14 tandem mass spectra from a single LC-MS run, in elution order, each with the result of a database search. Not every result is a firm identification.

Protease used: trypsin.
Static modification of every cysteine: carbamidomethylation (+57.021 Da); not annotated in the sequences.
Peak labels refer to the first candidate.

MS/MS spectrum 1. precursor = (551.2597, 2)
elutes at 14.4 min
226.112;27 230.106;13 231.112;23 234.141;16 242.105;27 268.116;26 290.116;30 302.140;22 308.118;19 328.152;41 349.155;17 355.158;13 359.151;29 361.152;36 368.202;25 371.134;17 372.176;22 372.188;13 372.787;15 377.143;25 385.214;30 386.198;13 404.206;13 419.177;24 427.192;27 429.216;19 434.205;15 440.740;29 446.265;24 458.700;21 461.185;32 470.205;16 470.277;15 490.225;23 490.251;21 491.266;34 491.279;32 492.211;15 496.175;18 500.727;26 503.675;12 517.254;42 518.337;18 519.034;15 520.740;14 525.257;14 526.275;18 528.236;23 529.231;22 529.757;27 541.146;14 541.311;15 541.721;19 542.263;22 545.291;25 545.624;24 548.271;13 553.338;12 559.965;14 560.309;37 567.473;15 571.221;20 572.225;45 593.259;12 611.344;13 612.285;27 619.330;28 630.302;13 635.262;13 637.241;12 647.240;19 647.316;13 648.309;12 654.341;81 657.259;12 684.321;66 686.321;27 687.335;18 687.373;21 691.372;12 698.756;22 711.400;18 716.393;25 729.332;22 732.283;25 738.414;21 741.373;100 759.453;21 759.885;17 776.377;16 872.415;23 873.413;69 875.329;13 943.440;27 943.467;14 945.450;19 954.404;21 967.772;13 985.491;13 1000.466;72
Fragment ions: 234.141 = y2+ +SK, 491.279 = y5+ +GSI, 654.341 = y6+ +Y, 741.373 = y7+ +S, 872.415 = y8+ +M, 943.440 = y9+ +A, 1000.466 = y10+ +G, 361.152 = b4+, 542.263 = precursor-H2O++
Candidates, best first: {"TGAMSYGSISK": "99%"}
Mass error: -11.2 ppm
Neutral mass: 1100.505 Da

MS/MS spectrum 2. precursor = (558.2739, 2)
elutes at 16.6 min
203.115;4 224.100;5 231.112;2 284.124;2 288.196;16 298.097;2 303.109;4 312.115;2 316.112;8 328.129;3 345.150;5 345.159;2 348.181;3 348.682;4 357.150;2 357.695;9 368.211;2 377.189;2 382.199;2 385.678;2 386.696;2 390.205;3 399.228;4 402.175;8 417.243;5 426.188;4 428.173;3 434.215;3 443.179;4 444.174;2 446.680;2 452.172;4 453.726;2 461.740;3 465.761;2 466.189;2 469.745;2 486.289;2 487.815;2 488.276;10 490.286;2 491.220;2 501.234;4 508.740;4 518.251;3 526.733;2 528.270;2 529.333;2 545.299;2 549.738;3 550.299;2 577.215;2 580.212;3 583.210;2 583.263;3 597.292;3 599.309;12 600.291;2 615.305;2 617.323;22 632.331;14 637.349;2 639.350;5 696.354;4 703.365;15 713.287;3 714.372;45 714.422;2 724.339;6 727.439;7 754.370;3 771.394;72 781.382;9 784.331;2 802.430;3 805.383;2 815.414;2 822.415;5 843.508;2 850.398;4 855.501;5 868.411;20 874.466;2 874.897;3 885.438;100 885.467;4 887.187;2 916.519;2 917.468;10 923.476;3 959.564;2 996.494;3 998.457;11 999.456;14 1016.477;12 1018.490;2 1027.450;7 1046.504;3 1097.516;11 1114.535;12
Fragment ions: 288.196 = y2+ +IR, 417.243 = y3+ +E, 488.276 = y4+ +A, 617.323 = y5+ +E, 714.372 = y6+ +P, 357.695 = y6++, 771.394 = y7+ +G, 885.438 = y8+ +N, 1016.477 = y9+ +M, 508.740 = y9++, 231.112 = b2+ +VM, 345.159 = b3+ +N, 402.175 = b4+ +G, 399.228 = y3-H2O+, 599.309 = y5-H2O+, 600.291 = y5-NH3+, 696.354 = y6-H2O+, 348.682 = y6-H2O++, 754.370 = y7-NH3+, 377.189 = y7-H2O++, 868.411 = y8-NH3+, 434.215 = y8-H2O++, 998.457 = y9-H2O+, 999.456 = y9-NH3+, 328.129 = b3-NH3+, 284.124 = int GPE, 303.109 = int MNG
Candidates, best first: {"VMNGPEAEIR": "99%"}
Mass error: -9.7 ppm
Neutral mass: 1114.533 Da

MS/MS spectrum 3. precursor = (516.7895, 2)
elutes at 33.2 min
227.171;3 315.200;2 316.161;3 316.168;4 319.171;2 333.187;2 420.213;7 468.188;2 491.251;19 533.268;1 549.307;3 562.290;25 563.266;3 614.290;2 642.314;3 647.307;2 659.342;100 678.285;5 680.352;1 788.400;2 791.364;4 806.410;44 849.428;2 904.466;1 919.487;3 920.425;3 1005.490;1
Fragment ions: 319.171 = y3+ +SGR, 420.213 = y4+ +T, 491.251 = y5+ +A, 562.290 = y6+ +A, 659.342 = y7+ +P, 806.410 = y8+ +F, 919.487 = y9+ +I, 227.171 = b2+ +LI, 642.314 = y7-NH3+, 788.400 = y8-H2O+, 316.161 = int FPA
Candidates, best first: {"LIFPAATSGR": "99%"}
Mass error: -11.5 ppm
Neutral mass: 1031.564 Da

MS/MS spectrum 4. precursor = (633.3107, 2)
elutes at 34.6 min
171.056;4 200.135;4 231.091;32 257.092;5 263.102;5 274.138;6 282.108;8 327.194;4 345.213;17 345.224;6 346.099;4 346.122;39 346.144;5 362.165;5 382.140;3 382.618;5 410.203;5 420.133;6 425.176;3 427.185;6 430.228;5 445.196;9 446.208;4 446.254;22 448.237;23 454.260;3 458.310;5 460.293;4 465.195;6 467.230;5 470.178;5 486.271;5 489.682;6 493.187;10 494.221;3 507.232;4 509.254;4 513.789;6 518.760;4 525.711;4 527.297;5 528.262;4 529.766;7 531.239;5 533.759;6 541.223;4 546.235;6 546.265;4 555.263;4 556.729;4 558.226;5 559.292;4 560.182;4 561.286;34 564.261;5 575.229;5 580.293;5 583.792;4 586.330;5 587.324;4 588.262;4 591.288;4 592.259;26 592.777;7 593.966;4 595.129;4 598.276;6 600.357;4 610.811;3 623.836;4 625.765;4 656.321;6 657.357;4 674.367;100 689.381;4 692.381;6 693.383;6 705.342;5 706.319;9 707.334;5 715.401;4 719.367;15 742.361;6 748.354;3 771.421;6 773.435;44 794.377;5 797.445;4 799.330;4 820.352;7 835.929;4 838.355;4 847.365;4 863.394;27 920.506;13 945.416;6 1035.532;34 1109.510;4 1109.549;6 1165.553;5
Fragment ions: 345.213 = y3+ +PTK, 446.254 = y4+ +T, 561.286 = y5+ +D, 674.367 = y6+ +I, 773.435 = y7+ +V, 920.506 = y8+ +F, 1035.532 = y9+ +D, 346.122 = b3+ +TED, 493.187 = b4+ +F, 592.259 = b5+ +V, 705.342 = b6+ +I, 465.195 = a4+, 564.261 = a5+, 263.102 = int DF
Candidates, best first: {"TEDFVIDTPTK": "99%"}
Mass error: -9.4 ppm
Neutral mass: 1264.607 Da

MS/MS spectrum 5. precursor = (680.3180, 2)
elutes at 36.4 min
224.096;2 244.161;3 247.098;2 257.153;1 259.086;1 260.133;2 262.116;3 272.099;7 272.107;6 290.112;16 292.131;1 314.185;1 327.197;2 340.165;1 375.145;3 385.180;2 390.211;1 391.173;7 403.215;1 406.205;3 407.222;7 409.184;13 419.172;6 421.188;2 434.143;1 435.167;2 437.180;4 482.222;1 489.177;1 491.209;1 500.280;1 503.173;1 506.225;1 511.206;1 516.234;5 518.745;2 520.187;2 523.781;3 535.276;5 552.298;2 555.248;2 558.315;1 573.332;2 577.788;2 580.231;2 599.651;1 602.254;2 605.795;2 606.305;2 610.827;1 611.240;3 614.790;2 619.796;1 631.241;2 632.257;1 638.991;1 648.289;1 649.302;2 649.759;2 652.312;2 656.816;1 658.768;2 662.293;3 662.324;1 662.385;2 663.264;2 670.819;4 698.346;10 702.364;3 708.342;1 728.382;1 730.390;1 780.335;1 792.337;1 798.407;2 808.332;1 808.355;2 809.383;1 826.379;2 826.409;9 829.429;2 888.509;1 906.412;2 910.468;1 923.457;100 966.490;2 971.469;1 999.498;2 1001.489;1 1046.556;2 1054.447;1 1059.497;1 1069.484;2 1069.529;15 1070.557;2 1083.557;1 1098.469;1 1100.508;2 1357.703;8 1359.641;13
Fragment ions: 244.161 = y2+ +PK, 407.222 = y3+ +Y, 535.276 = y4+ +Q, 698.346 = y5+ +Y, 826.409 = y6+ +Q, 923.457 = y7+ +P, 614.790 = y10++ +GTF, 290.112 = b3+ +MGT, 437.180 = b4+ +F, 662.293 = b6+ +PQ, 809.383 = y6-NH3+, 906.412 = y7-NH3+, 577.788 = y9-NH3++, 605.795 = y10-H2O++, 272.107 = b3-H2O+, 419.172 = b4-H2O+, 516.234 = b5-H2O+, 808.332 = b7-NH3+, 1098.469 = b9-H2O+, 262.116 = a3+, 409.184 = a4+
Candidates, best first: {"MGTFPQYQYPK": "99%"}
Mass error: -8.4 ppm
Neutral mass: 1358.621 Da

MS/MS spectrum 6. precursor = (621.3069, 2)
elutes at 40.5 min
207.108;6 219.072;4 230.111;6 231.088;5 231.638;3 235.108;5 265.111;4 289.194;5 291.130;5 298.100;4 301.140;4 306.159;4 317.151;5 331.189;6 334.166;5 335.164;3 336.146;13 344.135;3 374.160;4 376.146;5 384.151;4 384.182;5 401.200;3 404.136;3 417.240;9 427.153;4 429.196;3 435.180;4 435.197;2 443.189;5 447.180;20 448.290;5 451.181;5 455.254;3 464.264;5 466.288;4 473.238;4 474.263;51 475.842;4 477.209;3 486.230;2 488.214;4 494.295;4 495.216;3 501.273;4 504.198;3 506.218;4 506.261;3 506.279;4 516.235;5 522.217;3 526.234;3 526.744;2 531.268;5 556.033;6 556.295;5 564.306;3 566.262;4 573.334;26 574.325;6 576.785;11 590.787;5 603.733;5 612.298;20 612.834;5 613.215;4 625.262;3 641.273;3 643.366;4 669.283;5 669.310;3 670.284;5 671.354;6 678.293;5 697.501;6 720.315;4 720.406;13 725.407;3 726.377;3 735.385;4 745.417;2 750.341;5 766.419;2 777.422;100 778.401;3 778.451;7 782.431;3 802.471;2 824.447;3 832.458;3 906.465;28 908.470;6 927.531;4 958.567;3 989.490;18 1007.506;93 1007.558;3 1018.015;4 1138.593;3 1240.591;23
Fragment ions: 417.240 = y3+ +ELR, 474.263 = y4+ +G, 573.334 = y5+ +V, 720.406 = y6+ +F, 777.422 = y7+ +G, 906.465 = y8+ +E, 1007.506 = y9+ +T, 235.108 = b2+ +AY, 522.217 = b5+ +TEG, 669.283 = b6+ +F, 989.490 = y9-H2O+, 576.785 = y10-H2O++, 447.180 = b4-H2O+, 750.341 = b7-H2O+, 612.298 = precursor-H2O++, 451.181 = int YTEG
Candidates, best first: {"AYTEGFVGELR": "99%"}
Mass error: -7.7 ppm
Neutral mass: 1240.599 Da

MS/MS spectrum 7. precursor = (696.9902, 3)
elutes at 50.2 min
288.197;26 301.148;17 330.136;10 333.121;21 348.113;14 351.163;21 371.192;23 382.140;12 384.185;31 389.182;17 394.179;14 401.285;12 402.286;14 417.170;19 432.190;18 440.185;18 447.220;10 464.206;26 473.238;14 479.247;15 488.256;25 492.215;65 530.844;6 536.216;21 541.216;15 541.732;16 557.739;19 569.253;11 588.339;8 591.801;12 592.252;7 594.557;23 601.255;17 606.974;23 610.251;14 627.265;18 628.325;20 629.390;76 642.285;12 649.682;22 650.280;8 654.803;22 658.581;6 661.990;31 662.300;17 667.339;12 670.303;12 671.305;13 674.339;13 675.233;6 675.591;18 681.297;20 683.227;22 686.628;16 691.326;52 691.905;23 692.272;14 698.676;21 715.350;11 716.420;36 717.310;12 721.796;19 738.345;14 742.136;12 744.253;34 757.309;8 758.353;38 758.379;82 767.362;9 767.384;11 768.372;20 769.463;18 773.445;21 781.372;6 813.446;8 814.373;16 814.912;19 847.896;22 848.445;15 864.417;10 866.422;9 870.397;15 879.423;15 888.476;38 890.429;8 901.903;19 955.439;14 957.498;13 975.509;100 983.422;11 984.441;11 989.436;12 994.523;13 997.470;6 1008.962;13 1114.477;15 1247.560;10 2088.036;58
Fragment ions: 288.197 = y2+ +LR, 401.285 = y3+ +I, 629.390 = y5+ +DI, 716.420 = y6+ +S, 773.445 = y7+ +G, 888.476 = y8+ +D, 975.509 = y9+ +S, 488.256 = y9++, 440.185 = b4+, 738.345 = b8+, 983.422 = b11+ +MGG, 492.215 = b11++, 1114.477 = b12+ +M, 557.739 = b12++, 601.255 = b13++ +S, 957.498 = y9-H2O+, 479.247 = y9-H2O++, 781.372 = y16-NH3++, 592.252 = b13-H2O++, 721.796 = b16-H2O++, 955.439 = a11+, 691.326 = precursor-NH3+++, 333.121 = int GGMS
Candidates, best first: {"TSNHAGGIMGGMSDGSDIILR": "90%"}
Mass error: -11.5 ppm
Neutral mass: 2087.949 Da

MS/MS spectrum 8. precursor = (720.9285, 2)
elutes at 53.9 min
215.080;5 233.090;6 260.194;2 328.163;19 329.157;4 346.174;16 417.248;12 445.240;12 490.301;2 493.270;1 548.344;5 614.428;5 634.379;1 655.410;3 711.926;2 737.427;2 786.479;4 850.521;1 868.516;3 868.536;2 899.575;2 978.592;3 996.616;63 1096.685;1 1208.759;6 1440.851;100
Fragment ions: 260.194 = y2+ +LK, 614.428 = y5+ +RVV, 786.479 = y7+ +GD, 899.575 = y8+ +L, 996.616 = y9+ +P, 548.344 = y10++ +V, 1208.759 = y11+ +L, 655.410 = y12++ +T, 233.090 = b2+ +MT, 346.174 = b3+ +L, 445.240 = b4+ +V, 978.592 = y9-H2O+, 490.301 = y9-NH3++, 215.080 = b2-H2O+, 328.163 = b3-H2O+, 417.248 = a4+, 711.926 = precursor-H2O++, 1440.851 = precursor+
Candidates, best first: {"MTLVPLGDRVVLK": "99%"}
Mass error: -7.6 ppm
Neutral mass: 1439.842 Da

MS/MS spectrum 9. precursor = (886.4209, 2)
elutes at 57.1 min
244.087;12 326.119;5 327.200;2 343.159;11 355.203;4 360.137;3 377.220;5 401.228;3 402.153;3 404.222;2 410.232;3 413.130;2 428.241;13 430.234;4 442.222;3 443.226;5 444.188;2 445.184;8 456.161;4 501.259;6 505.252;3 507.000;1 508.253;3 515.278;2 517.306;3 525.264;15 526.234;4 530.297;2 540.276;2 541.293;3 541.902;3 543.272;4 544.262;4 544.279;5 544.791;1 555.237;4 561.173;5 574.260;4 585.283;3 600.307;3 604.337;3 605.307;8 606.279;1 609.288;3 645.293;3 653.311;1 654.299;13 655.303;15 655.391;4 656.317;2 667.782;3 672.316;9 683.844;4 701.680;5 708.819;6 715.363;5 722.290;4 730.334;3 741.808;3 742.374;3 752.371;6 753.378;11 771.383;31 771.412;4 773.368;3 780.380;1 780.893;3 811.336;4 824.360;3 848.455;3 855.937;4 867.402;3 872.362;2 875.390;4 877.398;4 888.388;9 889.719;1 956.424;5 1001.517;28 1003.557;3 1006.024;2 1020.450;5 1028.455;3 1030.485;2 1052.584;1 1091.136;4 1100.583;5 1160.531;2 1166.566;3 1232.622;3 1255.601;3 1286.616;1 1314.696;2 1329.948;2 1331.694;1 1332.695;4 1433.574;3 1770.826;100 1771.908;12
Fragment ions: 377.220 = y3+ +MVK, 508.253 = y4+ +M, 605.307 = y5+ +P, 752.371 = y6+ +F, 867.402 = y7+ +D, 1030.485 = y8+ +Y, 428.241 = b4+, 742.374 = b7+ +NEA, 1020.450 = b9+ +YD, 410.232 = b4-H2O+, 525.264 = b5-NH3+, 653.311 = b6-H2O+, 654.299 = b6-NH3+, 888.388 = b8-NH3+, 877.398 = precursor-H2O++
Candidates, best first: {"DLKANEAYDFPMMVK": "90%"}
Mass error: -2.7 ppm
Neutral mass: 1770.827 Da

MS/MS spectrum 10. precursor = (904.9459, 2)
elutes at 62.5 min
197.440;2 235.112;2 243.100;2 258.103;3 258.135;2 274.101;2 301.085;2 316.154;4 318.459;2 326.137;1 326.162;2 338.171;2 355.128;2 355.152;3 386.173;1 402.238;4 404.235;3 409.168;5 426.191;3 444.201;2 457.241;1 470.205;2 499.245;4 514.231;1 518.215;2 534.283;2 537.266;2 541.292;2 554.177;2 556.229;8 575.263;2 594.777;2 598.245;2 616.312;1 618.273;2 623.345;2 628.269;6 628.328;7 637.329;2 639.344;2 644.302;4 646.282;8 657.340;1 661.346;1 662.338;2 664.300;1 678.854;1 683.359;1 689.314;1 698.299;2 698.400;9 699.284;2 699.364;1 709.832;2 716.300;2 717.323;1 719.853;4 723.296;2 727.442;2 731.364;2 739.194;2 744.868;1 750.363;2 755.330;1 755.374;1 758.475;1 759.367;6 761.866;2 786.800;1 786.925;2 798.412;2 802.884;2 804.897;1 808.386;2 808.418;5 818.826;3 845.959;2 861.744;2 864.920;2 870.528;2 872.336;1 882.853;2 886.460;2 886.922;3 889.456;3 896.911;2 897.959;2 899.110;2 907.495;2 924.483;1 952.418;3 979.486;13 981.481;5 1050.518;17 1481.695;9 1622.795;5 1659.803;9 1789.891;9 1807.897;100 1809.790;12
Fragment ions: 661.346 = y6+, 808.418 = y7+ +F, 979.486 = y9+ +GN, 1050.518 = y10+ +A, 1622.795 = y16+, 444.201 = b5+, 646.282 = b7+ +MA, 759.367 = b8+ +L, 802.884 = y16-H2O++, 426.191 = b5-H2O+, 628.269 = b7-H2O+
Candidates, best first: {"SVGEAMALAGNFQESLGK": "90%"}
Mass error: -0.1 ppm
Neutral mass: 1807.877 Da

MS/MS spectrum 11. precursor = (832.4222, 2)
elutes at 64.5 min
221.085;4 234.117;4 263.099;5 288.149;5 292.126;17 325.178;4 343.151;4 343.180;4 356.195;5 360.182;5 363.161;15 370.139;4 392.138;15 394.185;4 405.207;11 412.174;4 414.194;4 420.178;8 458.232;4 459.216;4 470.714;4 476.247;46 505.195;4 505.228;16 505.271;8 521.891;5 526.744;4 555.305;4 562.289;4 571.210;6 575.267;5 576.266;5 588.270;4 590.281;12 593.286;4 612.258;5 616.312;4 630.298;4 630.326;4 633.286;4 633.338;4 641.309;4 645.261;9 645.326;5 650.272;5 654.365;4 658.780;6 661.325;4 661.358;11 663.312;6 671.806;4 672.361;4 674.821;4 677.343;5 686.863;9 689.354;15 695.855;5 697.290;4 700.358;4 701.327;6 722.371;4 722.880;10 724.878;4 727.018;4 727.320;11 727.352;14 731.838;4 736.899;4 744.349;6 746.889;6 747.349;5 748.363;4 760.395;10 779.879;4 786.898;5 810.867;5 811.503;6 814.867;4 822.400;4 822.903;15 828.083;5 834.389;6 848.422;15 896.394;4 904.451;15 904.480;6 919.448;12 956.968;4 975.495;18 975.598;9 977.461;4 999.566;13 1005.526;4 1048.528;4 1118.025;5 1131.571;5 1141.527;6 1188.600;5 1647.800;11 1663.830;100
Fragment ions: 663.312 = y5+, 904.451 = y8+ +GAI, 975.495 = y9+ +A, 1131.571 = y11+ +GV, 1188.600 = y12+ +G, 630.326 = y13++ +A, 686.863 = y14++ +I, 722.371 = y15++ +A, 292.126 = b3+ +GYA, 405.207 = b4+ +I, 476.247 = b5+ +A, 590.281 = b7+ +GG, 689.354 = b8+ +V, 760.395 = b9+ +A, 458.232 = b5-H2O+, 1663.830 = precursor+
Candidates, best first: {"GYAIAGGVAGAIENCLK": "99%"}
Mass error: -6.1 ppm
Neutral mass: 1662.830 Da

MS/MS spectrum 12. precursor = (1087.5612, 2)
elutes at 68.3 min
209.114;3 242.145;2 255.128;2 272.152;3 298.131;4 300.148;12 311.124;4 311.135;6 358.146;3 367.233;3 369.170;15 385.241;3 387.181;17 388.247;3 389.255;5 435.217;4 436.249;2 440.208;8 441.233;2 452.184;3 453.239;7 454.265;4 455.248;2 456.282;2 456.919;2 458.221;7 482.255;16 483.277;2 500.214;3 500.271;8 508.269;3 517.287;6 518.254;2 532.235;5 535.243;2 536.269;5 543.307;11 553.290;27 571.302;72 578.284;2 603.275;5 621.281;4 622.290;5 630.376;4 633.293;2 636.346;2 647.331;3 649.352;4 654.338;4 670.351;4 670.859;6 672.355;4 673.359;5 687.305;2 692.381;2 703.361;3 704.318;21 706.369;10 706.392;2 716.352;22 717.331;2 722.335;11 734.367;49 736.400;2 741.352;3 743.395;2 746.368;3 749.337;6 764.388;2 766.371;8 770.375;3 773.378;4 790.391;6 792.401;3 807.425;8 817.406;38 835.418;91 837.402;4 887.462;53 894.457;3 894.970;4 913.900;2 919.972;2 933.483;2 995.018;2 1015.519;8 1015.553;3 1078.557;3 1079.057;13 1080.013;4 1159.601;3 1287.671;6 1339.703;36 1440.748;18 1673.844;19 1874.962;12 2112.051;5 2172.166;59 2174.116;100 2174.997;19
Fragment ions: 630.376 = y5+, 887.462 = y7+ +PC, 1015.519 = y8+ +Q, 1339.703 = y12+, 670.351 = y12++, 1440.748 = y13+ +T, 894.457 = y16++ +LAY, 1874.962 = y17+ +S, 387.181 = b4+, 500.271 = b5+ +L, 571.302 = b6+ +A, 734.367 = b7+ +Y, 835.418 = b8+ +T, 1159.601 = b12+, 1287.671 = b13+ +Q, 773.378 = y6-NH3+, 369.170 = b4-H2O+, 482.255 = b5-H2O+, 553.290 = b6-H2O+, 716.352 = b7-H2O+, 817.406 = b8-H2O+, 543.307 = a6+, 706.369 = a7+, 807.425 = a8+, 1078.557 = precursor-H2O++, 1079.057 = precursor-NH3++, 2174.116 = precursor+, 385.241 = int ALSL, 500.214 = int PCLE, 741.352 = int PCLEIQ
Candidates, best first: {"DALSLAYTPGVAQPCLEIQK": "90%"}
Mass error: -0.5 ppm
Neutral mass: 2173.108 Da

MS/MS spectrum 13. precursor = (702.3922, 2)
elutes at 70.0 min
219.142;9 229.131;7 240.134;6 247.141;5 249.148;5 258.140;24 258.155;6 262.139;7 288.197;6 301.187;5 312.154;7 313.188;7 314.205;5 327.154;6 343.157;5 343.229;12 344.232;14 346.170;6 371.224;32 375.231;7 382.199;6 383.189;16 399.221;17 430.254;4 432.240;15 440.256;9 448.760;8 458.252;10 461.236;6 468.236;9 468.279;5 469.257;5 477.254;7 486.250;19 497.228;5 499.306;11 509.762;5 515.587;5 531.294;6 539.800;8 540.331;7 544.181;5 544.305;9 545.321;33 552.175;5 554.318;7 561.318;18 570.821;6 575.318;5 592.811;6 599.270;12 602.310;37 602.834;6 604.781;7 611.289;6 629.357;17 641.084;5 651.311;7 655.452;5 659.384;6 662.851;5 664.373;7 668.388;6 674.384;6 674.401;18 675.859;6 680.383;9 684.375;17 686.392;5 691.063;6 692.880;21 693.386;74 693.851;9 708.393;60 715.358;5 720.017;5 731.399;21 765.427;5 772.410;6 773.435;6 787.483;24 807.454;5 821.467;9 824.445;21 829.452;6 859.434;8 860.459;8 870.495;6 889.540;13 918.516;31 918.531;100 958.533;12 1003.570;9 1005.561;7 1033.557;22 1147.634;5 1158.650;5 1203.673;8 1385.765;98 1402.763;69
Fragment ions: 262.139 = y2+ +DK, 375.231 = y3+ +I, 432.240 = y4+ +G, 545.321 = y5+ +L, 708.393 = y6+ +Y, 821.467 = y7+ +I, 918.531 = y8+ +P, 1033.557 = y9+ +D, 1203.673 = y11+ +GL, 371.224 = b4+, 486.250 = b5+ +D, 240.134 = b3-H2O+, 468.236 = b5-H2O+, 693.386 = precursor-H2O++, 383.189 = int GLDP, 399.221 = int LGLD
Candidates, best first: {"SLGLDPIYLGIDK": "99%"}
Mass error: -0.7 ppm
Neutral mass: 1402.770 Da

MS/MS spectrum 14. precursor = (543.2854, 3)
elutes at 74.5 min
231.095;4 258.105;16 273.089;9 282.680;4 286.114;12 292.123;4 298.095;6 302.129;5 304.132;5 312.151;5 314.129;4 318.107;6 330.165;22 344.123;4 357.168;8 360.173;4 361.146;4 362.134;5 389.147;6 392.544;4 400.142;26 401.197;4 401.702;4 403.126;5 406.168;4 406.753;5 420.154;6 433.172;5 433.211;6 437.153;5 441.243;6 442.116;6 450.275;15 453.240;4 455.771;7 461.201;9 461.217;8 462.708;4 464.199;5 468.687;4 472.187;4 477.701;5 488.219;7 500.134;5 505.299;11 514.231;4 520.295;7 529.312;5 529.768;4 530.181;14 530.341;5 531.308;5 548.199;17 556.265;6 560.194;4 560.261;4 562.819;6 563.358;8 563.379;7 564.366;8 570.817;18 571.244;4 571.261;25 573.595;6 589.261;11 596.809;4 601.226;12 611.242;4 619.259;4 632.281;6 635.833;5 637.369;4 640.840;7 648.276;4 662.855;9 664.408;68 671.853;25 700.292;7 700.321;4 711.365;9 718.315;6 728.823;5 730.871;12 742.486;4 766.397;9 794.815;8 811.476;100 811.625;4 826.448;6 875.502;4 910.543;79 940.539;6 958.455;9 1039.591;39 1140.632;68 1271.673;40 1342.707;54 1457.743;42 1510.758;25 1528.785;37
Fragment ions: 450.275 = y3+ +FKR, 563.358 = y4+ +L, 664.408 = y5+ +T, 811.476 = y6+ +F, 910.543 = y7+ +V, 455.771 = y7++, 1039.591 = y8+ +E, 520.295 = y8++, 1140.632 = y9+ +T, 570.817 = y9++, 1271.673 = y10+ +M, 1342.707 = y11+ +A, 671.853 = y11++, 1457.743 = y12+ +D, 1528.785 = y13+ +A, 357.168 = b4+, 488.219 = b5+ +M, 589.261 = b6+ +T, 718.315 = b7+ +E, 662.855 = y11-H2O++, 1510.758 = y13-H2O+, 571.261 = b6-H2O+, 700.292 = b7-H2O+, 231.095 = int TE, 258.105 = int ADA, 304.132 = int AMT, 312.151 = int TEV-H2O, 318.107 = int DAM, 330.165 = int TEV, 344.123 = int MTE-H2O, 362.134 = int MTE, 389.147 = int ADAM, 433.172 = int AMTE, 461.201 = int MTEV
Candidates, best first: {"VADAMTEVFTLFKR": "50%", "VADAMTEVFTIFKR": "50%"}
These differ only by I and L, which have the same mass.
Neutral mass: 1626.834 Da